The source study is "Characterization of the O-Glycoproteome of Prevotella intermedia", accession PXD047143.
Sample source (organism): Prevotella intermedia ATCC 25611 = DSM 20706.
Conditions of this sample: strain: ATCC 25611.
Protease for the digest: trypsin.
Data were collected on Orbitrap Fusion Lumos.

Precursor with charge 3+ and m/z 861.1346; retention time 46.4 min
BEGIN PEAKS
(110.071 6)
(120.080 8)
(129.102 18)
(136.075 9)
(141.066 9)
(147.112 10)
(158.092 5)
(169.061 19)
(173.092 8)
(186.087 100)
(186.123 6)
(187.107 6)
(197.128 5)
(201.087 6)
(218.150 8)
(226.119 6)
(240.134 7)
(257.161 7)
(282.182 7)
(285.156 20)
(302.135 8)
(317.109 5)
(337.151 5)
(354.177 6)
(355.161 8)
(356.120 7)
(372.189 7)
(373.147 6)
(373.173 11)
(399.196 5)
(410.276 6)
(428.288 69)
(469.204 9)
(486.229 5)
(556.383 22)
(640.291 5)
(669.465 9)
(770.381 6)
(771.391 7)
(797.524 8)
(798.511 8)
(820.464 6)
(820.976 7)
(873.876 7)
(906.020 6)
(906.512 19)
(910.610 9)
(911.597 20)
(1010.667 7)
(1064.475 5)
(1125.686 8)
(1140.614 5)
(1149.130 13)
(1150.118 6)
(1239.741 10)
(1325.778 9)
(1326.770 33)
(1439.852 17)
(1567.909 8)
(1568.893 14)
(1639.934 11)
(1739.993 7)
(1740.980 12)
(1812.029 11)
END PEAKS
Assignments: 147.112 = y1 | 218.150 = y2 | 428.288 = y4 | 556.383 = y5 | 669.465 = y6 | 798.511 = y7 | 911.597 = y8 | 1010.667 = y9 | 1125.686 = y10 | 1239.741 = y11 | 1326.770 = y12 | 1439.852 = y13 | 1568.893 = y14 | 1639.934 = y15 | 820.464 = y15^2+ | 1740.980 = y16 | 1812.029 = y17 | 906.512 = y17^2+ | 1149.130 = y22^2+ | 186.087 = b2 | 285.156 = b3 | 372.189 = b4 | 486.229 = b5 | 770.381 = b8 | 129.102 = y1-18 | 410.276 = y4-18 | 1140.614 = y22-17^2+ | 169.061 = b2-17 | 354.177 = b4-18 | 355.161 = b4-17 | 469.204 = b5-17 | 158.092 = a2 | 257.161 = a3 | 173.092 = AT internal | 187.107 = VS internal | 201.087 = AE internal | 282.182 = PLA internal | 302.135 = TAE internal | 317.109 = SND internal | 373.147 = SNGN internal | 373.173 = ATAE internal
Best candidate: ANVSNGNIATAEISNDVLQ(+0.98)LKPLAK
Conf.: 95%
Could also be: none close
Modified residues: deamidation on Q19 | Chemical formula: C111H189N31O39 | Calculated mass: 2580.3759 Da | Matched intensity: 79% | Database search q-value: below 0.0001 | Observed mass: 2580.382 Da | Order taken from the database: A1-N2, G6-I8, P22-L23